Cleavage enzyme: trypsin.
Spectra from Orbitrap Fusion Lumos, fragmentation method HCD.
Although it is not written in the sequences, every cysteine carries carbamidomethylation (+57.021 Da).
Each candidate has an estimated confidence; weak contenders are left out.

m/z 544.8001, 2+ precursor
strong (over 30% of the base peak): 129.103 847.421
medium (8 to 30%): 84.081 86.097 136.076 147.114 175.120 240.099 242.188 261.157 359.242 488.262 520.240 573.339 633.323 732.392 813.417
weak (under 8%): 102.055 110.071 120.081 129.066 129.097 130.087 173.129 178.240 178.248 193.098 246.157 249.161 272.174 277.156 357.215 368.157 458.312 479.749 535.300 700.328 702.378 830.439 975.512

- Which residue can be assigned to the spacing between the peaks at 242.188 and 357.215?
  The separation is 115.027, consistent with aspartate (D) at residue mass 115.027.

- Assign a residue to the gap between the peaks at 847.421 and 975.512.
  A difference of 128.091 is observed; it matches lysine (K), residue mass 128.095.

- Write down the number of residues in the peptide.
  10 residues in total.

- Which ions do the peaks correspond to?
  {"129.103": "y1-H2O", "847.421": "y8", "488.262": "y9++", "86.097": "imm(L/I)", "633.323": "y6", "261.157": "y2", "84.081": "imm(K-NH3)", "732.392": "y7", "520.240": "y5", "147.114": "y1", "242.188": "b2", "130.087": "y1-NH3", "357.215": "b3", "975.512": "y9", "479.749": "y9-NH3++"}

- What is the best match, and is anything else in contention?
  #1 IKDVLGSDNK, 99%

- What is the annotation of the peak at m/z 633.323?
  m/z 633.323 is due to y6, that is, the last 6 residues (LGSDNK), charge 1+.